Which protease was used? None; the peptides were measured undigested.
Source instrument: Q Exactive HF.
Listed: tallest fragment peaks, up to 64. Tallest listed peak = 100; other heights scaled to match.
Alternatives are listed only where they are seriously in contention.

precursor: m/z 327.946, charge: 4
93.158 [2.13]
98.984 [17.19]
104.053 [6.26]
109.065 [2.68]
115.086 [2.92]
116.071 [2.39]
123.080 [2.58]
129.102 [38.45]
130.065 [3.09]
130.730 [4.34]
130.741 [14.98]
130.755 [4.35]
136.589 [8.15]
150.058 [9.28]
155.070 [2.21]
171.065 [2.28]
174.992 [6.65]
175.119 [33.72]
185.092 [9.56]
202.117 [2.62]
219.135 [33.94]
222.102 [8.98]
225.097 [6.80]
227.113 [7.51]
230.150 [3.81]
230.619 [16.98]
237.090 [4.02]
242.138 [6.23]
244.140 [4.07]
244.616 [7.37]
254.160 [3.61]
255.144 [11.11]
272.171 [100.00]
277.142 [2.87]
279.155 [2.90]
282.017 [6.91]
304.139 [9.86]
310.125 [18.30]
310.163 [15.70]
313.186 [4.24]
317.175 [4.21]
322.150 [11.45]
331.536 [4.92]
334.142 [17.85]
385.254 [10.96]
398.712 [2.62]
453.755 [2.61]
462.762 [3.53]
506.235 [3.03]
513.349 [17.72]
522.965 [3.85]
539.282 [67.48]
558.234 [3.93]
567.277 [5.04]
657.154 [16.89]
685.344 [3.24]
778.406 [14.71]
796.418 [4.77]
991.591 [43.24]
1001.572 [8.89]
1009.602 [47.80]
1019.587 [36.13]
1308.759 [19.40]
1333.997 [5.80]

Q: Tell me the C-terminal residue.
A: It is arginine (R).

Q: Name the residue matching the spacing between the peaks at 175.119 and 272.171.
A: The match is proline (P): gap 97.052, residue mass 97.053.

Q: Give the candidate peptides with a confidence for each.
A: SRWHTKKLPR
Estimated confidence: very strong

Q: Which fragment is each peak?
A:
y1: 175.119
y2: 272.171
y2(2+): 136.589
y3: 385.254
y4: 513.349
b2: 244.140
b4: 567.277
b6: 796.418
b6(2+): 398.712
b7(2+): 462.762
y2-H2O: 254.160
y2-NH3: 255.144
b2-NH3: 227.113
b6-H2O: 778.406
b7-H2O(2+): 453.755
b8-H2O: 1019.587
a4: 539.282
precursor: 1308.759

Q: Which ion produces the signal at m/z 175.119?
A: m/z 175.119 is identified as y1, representing the last residue (R), charge 1+.